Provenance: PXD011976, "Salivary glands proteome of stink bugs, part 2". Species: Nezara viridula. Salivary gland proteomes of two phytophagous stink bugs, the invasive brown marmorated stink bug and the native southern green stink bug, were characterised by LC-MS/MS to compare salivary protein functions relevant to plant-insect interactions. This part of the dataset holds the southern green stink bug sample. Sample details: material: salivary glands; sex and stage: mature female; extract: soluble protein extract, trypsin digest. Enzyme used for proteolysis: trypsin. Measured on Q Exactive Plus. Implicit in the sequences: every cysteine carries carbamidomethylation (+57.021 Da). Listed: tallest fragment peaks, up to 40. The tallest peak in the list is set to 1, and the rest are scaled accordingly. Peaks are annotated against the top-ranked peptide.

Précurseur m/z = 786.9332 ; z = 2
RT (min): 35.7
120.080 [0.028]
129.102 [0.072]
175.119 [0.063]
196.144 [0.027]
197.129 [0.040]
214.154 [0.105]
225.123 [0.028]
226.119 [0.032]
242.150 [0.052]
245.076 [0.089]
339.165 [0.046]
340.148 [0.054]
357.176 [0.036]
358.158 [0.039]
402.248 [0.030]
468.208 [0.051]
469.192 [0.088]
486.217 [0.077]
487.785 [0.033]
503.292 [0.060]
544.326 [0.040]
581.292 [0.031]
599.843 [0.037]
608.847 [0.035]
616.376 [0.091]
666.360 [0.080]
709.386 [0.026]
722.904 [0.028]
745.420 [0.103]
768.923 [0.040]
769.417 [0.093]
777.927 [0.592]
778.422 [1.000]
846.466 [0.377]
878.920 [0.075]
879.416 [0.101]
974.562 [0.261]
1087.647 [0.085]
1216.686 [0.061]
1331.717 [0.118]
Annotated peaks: 175.119 y1; 402.248 y3; 503.292 y4; 616.376 y5; 745.420 y6; 846.466 y7; 974.562 y8; 487.785 y8(2+); 1087.647 y9; 544.326 y9(2+); 1216.686 y10; 608.847 y10(2+); 1331.717 y11; 666.360 y11(2+); 722.904 y12(2+); 242.150 b2; 357.176 b3; 486.217 b4; 599.843 y10-H2O(2+); 225.123 b2-NH3; 339.165 b3-H2O; 340.148 b3-NH3; 468.208 b4-H2O; 469.192 b4-NH3; 581.292 b5-H2O; 709.386 b6-H2O; 214.154 a2; 777.927 prec-H2O(2+); 778.422 prec-NH3(2+); 245.076 int(DE); 358.158 int(LDE)
Hits: {"QLDELKTELTNLR": "99%"}
Elemental formula: C67H117N19O24
Theoretical neutral mass: 1571.8519 Da
Bond coverage: 11 of 12
Protein match: Large ribosomal subunit protein uL29 (NEZAVI_LOCUS495, A0A9P0E393)
Observed mass: 1571.852 Da